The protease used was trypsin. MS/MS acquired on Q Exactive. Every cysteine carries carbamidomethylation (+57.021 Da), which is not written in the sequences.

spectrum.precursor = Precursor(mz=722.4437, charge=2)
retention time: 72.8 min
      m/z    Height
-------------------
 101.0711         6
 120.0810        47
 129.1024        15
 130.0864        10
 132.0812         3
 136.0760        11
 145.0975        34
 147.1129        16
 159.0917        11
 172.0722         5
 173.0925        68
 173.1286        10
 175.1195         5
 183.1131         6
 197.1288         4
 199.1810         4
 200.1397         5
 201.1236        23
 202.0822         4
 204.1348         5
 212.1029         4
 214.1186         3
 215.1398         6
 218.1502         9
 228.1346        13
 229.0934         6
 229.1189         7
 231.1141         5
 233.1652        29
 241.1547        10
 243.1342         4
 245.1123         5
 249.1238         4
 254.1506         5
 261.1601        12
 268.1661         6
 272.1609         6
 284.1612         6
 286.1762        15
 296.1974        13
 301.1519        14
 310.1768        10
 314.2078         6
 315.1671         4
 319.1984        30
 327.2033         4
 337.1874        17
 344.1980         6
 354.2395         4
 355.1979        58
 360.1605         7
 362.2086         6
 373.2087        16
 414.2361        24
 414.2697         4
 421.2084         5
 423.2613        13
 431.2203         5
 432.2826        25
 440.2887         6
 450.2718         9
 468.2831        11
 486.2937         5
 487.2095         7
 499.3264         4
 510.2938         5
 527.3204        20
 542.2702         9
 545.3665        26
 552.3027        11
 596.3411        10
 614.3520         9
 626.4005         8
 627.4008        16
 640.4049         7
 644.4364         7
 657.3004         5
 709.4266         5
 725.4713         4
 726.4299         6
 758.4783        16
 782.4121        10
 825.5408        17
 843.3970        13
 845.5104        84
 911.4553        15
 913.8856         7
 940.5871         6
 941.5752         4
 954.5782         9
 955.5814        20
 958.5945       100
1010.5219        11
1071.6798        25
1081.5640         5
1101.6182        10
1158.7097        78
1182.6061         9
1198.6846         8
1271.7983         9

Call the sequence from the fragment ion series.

Precursor (2+) at m/z 722.4437: neutral mass 1442.873 Da.

Reading from the C-terminal end, the y series starts at water plus a proton (19.018):
y1 147.1129: +128.0951 = K
y2 218.1502: +71.0373 = A
y3 319.1984: +101.0482 = T
y4 432.2826: +113.0842 = L/I
y5 545.3665: +113.0839 = L/I
y6 644.4364: +99.0699 = V
y7 758.4783: +114.0419 = N
y8 845.5104: +87.0321 = S
y9 958.5945: +113.0841 = L/I
y10 1071.6798: +113.0853 = L/I
y11 1158.7097: +87.0299 = S
y12 1271.7983: +113.0886 = L/I
From the final y ion to the full peptide (MH+): 172.08 = a gap, perhaps A + T

Start at 1.007 (a proton) and follow the b series from the N-terminus:
b2 173.0925: +172.0852 = a gap, perhaps A + T
b3 286.1762: +113.0837 = L/I
b4 373.2087: +87.0325 = S
b5 486.2937: +113.0850 = L/I

That gives <172.0852>LSLLSNVLLTAK; these steps do not settle the rest. L stands for leucine or isoleucine, which have the same mass.

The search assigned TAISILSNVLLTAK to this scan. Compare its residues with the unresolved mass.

- TA: calculated 172.085, observed 172.0852
Total: 1442.871 Da calculated, 1442.873 Da from the precursor.

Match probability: 99%
What each peak is: {"129.1024": "y1-H2O", "130.0864": "y1-NH3", "145.0975": "a2", "147.1129": "y1", "173.0925": "b2", "197.1288": "int(LT-H2O)", "200.1397": "y2-H2O", "201.1236": "y2-NH3", "202.0822": "int(SN)", "214.1186": "int(NV)", "215.1398": "int(LT)", "218.1502": "y2", "254.1506": "int(AIS-H2O)", "268.1661": "b3-H2O", "272.1609": "int(AIS)", "286.1762": "b3", "296.1974": "int(ISI-H2O)", "301.1519": "int(SNV)", "314.2078": "int(ISI)", "315.1671": "int(LSN)", "319.1984": "y3", "327.2033": "int(NVL)", "355.1979": "b4-H2O", "373.2087": "b4", "414.2361": "int(LSNV)", "414.2697": "y4-H2O", "423.2613": "y8 2+", "432.2826": "y4", "440.2887": "int(NVLL)", "468.2831": "b5-H2O", "486.2937": "b5", "545.3665": "y5", "644.4364": "y6", "758.4783": "y7", "845.5104": "y8", "940.5871": "y9-H2O", "941.5752": "y9-NH3", "958.5945": "y9", "1071.6798": "y10", "1158.7097": "y11", "1271.7983": "y12"}
Likely interfering peptide: LFTAVEMVELYK [z=2] - b2 261.1601, y2 310.1768, b3 362.2086, y4 552.3027, y6 782.4121, y7 911.4553, y8 1010.5219, y9 1081.5640, y10 1182.6061